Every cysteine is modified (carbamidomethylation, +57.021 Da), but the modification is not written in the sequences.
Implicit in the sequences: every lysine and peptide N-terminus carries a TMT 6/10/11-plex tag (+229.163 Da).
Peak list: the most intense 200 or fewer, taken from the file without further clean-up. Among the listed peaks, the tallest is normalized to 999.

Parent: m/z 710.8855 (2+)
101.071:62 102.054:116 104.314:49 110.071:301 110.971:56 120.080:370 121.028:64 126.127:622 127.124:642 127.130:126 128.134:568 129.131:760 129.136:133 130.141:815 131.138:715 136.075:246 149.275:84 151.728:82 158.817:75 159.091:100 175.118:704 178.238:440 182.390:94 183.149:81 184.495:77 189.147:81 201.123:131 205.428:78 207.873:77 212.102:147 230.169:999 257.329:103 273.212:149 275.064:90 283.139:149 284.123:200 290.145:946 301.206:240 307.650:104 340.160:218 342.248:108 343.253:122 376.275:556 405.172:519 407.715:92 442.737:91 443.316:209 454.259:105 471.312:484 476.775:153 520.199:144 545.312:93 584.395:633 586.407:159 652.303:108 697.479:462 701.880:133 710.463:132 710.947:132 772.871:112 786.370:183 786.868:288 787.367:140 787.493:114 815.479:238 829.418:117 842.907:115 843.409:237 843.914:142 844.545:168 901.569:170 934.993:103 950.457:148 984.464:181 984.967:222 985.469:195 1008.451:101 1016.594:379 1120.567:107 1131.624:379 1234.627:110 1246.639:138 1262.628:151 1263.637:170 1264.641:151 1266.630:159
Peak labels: 120.080 imm F, 126.127 reporter ion, 127.124 reporter ion, 127.130 reporter ion, 128.134 reporter ion, 129.131 reporter ion, 129.136 reporter ion, 130.141 reporter ion, 131.138 reporter ion, 175.118 y1, 230.169 tag ion, 273.212 a1, 290.145 y2, 301.206 b1, 405.172 y3, 443.316 a3, 471.312 b3, 520.199 y4, 584.395 b4, 697.479 b5, 701.880 precursor-H2O^2+, 844.545 b6, 901.569 b7, 950.457 y8, 1016.594 b8, 1120.567 y10, 1131.624 b9, 1246.639 b10
Leading candidate: AGLILFGN[Deamidated]DDR, 0.99
Mods: deamidation on N8
Molecular formula: C60[13C]4H102N15[15N]O20
Calculated monoisotopic mass: 1419.7561 Da
Order not shown by the fragments: G2-L3

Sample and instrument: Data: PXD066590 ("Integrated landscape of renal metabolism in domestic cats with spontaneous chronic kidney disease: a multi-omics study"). Species sampled: Felis catus. Experimental condition: material: kidney cortex. Digestion was done with trypsin. The data come from Orbitrap Fusion Lumos.